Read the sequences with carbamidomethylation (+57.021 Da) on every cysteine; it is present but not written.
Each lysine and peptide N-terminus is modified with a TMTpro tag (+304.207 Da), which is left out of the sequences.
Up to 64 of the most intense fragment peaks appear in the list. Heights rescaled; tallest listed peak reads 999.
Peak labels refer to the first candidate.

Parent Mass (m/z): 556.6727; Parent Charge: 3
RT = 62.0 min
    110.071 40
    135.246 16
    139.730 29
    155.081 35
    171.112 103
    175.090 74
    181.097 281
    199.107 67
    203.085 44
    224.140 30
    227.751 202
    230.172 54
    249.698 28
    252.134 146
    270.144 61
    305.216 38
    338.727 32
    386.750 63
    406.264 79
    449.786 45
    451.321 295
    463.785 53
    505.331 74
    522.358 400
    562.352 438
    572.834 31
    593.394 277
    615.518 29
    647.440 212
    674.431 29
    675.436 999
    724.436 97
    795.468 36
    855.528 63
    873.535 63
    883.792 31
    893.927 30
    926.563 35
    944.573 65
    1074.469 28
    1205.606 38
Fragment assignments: 451.321 is y1, 522.358 is y2, 593.394 is y3, 724.436 is y4, 795.468 is y5, 406.264 is b1, 505.331 is b2, 562.352 is b3, 675.436 is b4, 873.535 is b6, 944.573 is b7, 855.528 is b6-H2O, 926.563 is b7-H2O, 647.440 is a4, 171.112 is internal-GL, 175.090 is internal-AM-CO, 181.097 is internal-PT-H2O, 199.107 is internal-PT, 203.085 is internal-AM, 252.134 is internal-PTA-H2O, 270.144 is internal-PTA, 305.216 is whole tag
Interpretation: TVGLPTAMAAK - 99%
Calculated monoisotopic mass: 1666.9937 Da
Mass error: +1.5 ppm
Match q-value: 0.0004
Protein: Alpha-aminoadipic semialdehyde synthase, mitochondrial (AASS, Q9UDR5)
Protein positions: 873-883
Protein's organism: Homo sapiens
Order not fixed by the main ion series: P5-T6

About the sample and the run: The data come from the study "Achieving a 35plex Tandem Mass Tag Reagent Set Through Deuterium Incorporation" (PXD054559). Sample from Homo sapiens. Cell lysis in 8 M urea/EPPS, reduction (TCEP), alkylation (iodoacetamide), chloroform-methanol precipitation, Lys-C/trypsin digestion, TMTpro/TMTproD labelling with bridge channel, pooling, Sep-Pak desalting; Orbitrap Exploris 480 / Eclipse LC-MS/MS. Conditions of this sample: material: cells. Protease: trypsin. Peptide fragmentation: HCD.